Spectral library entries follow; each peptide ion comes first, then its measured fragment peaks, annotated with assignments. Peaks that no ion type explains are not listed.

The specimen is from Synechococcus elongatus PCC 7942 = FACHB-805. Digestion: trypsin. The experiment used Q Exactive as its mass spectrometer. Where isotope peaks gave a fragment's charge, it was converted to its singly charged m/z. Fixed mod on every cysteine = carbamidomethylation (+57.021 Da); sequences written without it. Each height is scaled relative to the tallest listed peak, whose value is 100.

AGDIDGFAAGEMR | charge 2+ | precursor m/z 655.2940
```
120.0813: 49 imm(F)
129.0654: 34 b2
158.0930: 23 y1-NH3
175.1190: 42 y1
244.0936: 100 b3
306.1594: 43 y2
634.3002: 27 y6
838.3857: 96 y8
953.4063: 28 y9
954.4141: 28 y9 M+1
```
Estimated confidence: 99%

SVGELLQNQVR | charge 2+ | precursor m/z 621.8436
```
129.1020: 5 int(VG-CO)
157.0964: 2 int(VG)
158.0927: 1 y1-NH3
159.0768: 3 int(GE-CO)
159.1128: 100 a2
175.1192: 17 y1
187.0715: 14 int(GE)
187.1083: 23 b2
199.1806: 4 int(LL-CO)
214.1557: 2 int(LQ-CO)
227.1753: 5 int(LL)
242.1487: 2 int(LQ)
244.1294: 12 b3
274.1875: 3 y2
300.1553: 17 int(GEL)
355.1604: 6 b4-H2O
373.1705: 7 b4
402.2468: 5 y3
486.2516: 2 b5
516.2908: 18 y4
644.3469: 33 y5
757.4318: 44 y6
870.5146: 21 y7
1056.5814: 51 y9
```
Estimated confidence: 99%

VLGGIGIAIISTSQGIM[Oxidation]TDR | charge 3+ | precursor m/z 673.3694
```
143.1179: 14 int(LG-CO)
157.1335: 7 int(IA-CO)
161.0922: 8 int(ST-CO)
171.0768: 9 int(ST-H2O)
171.1133: 13 int(LG)
175.1190: 40 y1
183.1140: 8 int(IS-H2O)
185.1297: 9 int(IA)
185.1648: 100 a2
189.0868: 10 int(ST)
201.1236: 7 int(IS)
213.1597: 39 b2
216.0982: 11 int(SQ)
228.1344: 15 int(LGG)
242.1497: 19 int(GIA)
285.1564: 16 int(GGIG)
290.1453: 10 y2
327.1996: 22 b4
341.2197: 11 int(LGGI)
355.2342: 18 int(IGIA)
391.1934: 20 y3
474.2296: 14 y4-CH4SO
497.3074: 14 b6
538.2286: 33 y4
587.3158: 10 y5-CH4SO
610.3929: 15 b7
644.3365: 42 y6-CH4SO
653.4357: 11 a8
663.4186: 15 b8-H2O
681.4286: 45 b8
708.3342: 72 y6
772.3945: 18 y7-CH4SO
794.5134: 25 b9
836.3929: 26 y7
859.4263: 24 y8-CH4SO
923.4225: 32 y8
960.4714: 13 y9-CH4SO
1024.4692: 19 y9
1047.5074: 37 y10-CH4SO
1111.5043: 46 y10
1160.5934: 12 y11-CH4SO
1224.5847: 20 y11
```
Estimated confidence: 99%